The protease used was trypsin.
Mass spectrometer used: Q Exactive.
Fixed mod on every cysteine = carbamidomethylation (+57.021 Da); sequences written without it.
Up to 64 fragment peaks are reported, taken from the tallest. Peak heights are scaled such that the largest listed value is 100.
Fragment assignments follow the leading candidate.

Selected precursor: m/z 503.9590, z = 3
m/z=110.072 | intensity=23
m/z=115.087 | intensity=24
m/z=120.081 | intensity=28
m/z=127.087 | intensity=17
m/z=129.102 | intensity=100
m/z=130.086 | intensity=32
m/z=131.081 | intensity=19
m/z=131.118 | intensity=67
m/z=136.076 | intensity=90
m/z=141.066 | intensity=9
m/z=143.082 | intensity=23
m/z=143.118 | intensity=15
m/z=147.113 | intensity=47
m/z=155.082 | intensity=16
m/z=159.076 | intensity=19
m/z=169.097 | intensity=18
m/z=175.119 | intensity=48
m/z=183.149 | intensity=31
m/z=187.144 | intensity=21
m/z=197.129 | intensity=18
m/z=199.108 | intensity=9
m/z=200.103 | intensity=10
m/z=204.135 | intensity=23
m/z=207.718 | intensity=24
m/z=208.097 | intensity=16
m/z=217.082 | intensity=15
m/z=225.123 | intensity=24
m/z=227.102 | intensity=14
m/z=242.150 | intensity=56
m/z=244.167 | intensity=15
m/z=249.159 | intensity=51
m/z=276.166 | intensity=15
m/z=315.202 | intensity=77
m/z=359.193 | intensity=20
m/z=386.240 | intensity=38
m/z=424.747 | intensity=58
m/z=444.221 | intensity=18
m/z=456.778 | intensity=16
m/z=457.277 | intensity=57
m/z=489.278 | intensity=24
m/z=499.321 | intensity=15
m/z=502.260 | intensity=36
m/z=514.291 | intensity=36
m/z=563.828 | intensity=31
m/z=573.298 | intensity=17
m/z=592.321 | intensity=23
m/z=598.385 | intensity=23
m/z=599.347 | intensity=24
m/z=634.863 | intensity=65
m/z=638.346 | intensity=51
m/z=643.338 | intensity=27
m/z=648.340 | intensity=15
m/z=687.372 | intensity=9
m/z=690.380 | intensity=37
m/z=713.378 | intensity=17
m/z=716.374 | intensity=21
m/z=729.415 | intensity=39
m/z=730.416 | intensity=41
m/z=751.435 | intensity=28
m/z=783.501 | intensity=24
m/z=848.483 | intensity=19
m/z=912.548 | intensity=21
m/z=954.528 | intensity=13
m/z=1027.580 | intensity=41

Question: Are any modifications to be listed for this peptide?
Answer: No, none to report.

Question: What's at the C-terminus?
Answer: Lysine (K).

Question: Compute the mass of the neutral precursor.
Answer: By the relation M = (m/z − 1.00728) × 3, M is 1508.855 Da.

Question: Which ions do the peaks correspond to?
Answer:
129.102: y(1)-H2O+
130.086: y(1)-NH3+
147.113: y(1)+
225.123: b(2)-NH3+
242.150: b(2)+
315.202: y(3)+
386.240: y(4)+
456.778: y(9)++
499.321: y(5)+
514.291: y(10)++
563.828: y(11)++
598.385: y(6)+
599.347: y(12)++
634.863: y(13)++
638.346: b(13)-NH3++
690.380: y(14)-NH3++
783.501: y(8)+
912.548: y(9)+
1027.580: y(10)+

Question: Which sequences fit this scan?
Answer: LQAAVDEGKVLAPAK
Confidence in the match: 0.99

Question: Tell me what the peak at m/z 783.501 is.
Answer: m/z 783.501 is assigned as y(8)+, that is, the last 8 residues (GKVLAPAK), charge 1+.

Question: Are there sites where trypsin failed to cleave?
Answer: Uncut after K9; total 1.

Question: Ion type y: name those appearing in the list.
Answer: y1, y3, y4, y5, y6, y8, y9, y10, y11, y12 and y13.